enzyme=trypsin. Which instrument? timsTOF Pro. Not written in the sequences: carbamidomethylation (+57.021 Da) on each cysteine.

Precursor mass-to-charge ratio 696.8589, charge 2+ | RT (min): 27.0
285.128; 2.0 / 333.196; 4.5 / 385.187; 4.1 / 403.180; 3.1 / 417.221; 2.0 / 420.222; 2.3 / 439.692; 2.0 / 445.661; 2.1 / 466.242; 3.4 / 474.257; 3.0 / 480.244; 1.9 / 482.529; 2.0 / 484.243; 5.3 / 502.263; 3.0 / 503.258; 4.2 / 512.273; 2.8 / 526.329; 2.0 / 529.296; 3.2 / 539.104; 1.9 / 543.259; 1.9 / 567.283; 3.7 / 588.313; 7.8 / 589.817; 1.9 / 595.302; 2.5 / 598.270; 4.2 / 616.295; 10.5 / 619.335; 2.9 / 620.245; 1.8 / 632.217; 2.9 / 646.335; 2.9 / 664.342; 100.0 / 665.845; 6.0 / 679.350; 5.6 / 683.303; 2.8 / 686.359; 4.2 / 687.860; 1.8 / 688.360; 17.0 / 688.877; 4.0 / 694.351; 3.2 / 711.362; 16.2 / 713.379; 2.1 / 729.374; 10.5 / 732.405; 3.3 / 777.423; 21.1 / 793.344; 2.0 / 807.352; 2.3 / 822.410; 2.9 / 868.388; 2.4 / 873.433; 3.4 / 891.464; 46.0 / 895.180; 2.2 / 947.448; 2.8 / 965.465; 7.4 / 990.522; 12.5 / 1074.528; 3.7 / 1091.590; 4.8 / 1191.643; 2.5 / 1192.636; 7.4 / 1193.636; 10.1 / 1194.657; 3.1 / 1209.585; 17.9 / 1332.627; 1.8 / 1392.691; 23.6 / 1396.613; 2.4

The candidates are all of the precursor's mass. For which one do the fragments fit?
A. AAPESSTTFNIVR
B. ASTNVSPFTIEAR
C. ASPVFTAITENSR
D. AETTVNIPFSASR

D, namely AETTVNIPFSASR.

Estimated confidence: 0.99
Fragment annotation:
403.180	b4
420.222	y4
484.243	b5-H2O
567.283	y5
588.313	y11-NH3++
616.295	b6
646.335	y6-H2O
664.342	y6
687.860	parent-H2O++
688.360	parent-NH3++
711.362	b7-H2O
729.374	b7
777.423	y7
891.464	y8
990.522	y9
1091.590	y10
1192.636	y11
1193.636	y11 isotope